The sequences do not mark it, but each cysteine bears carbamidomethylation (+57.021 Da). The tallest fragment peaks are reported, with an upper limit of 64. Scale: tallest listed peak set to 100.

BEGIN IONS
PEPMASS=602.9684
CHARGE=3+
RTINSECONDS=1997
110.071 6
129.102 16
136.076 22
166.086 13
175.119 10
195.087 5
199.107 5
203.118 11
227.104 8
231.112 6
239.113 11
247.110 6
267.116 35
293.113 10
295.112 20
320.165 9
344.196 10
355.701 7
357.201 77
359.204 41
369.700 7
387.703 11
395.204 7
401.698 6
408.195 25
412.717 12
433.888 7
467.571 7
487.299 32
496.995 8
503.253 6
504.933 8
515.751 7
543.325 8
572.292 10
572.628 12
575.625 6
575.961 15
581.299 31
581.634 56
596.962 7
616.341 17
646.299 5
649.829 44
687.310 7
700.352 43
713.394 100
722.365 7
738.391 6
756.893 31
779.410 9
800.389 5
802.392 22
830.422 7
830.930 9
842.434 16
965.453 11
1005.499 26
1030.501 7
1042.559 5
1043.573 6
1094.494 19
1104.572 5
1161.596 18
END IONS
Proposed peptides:
1. M[Oxidation]FITHGVYEPEKPSR	very high, 99%
Modified residues: oxidation on M1
Monoisotopic mass: 1805.8771 Da
Cleavages seen: 13 of 14
Precursor neutral mass: 1805.883 Da
Marked peaks: 110.071 [immonium H], 136.076 [immonium Y], 175.119 [y1], 195.087 [int(HG)], 199.107 [int(EP-CO)], 227.104 [int(EP)], 231.112 [b2-CH4SO], 239.113 [int(TH)], 267.116 [a2], 293.113 [int(YE)], 295.112 [b2], 344.196 [b3-CH4SO], 357.201 [y6++], 359.204 [y3], 395.204 [int(THGV)], 401.698 [b7++], 408.195 [b3], 412.717 [y7-H2O++], 487.299 [y4], 503.253 [y8++], 504.933 [y13+++], 572.292 [y10-H2O++], 581.299 [y10++], 581.634 [precursor-CH4SO+++], 596.962 [precursor-H2O+++], 616.341 [y5], 646.299 [b5], 649.829 [y11++], 700.352 [y12++], 713.394 [y6], 738.391 [b7-CH4SO], 756.893 [y13++], 802.392 [b7], 830.422 [y14++], 830.930 [y14++ M+1], 842.434 [y7], 965.453 [b8], 1005.499 [y8], 1030.501 [b9-CH4SO], 1094.494 [b9], 1104.572 [y9], 1161.596 [y10]

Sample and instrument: The specimen is from Homo sapiens. The proteins underwent trypsin digestion. Frag. method: HCD.